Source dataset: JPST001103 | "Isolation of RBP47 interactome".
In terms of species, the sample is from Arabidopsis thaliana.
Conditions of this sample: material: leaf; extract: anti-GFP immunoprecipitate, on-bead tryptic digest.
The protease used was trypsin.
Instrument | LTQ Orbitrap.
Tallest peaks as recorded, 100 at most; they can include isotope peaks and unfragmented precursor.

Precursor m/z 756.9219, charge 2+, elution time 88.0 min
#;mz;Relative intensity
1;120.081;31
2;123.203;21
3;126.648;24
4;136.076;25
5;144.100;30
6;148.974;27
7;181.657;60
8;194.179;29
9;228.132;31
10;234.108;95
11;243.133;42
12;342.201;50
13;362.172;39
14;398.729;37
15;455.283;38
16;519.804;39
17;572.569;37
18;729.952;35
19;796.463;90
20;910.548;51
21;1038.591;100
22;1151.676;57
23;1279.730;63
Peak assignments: y2+ 234.108 | y3+ 362.172 | b7+ 796.463 | b7++ 398.729 | b8++ 455.283 | b9+ 1038.591 | b9++ 519.804 | b10+ 1151.676 | b11+ 1279.730 | int. LE 243.133
First choice: RVLQGLEIELQSQ (85%); alternatively none of these (15%)
Formula: C65H113N19O22; Precursor error: -1.0 ppm; Bonds covered: 5 of 12; From protein: Keratin, type I cytoskeletal 16 (KRT16, P08779); Location: 338-350; Organism: Homo sapiens; Precursor neutral mass: 1511.829 Da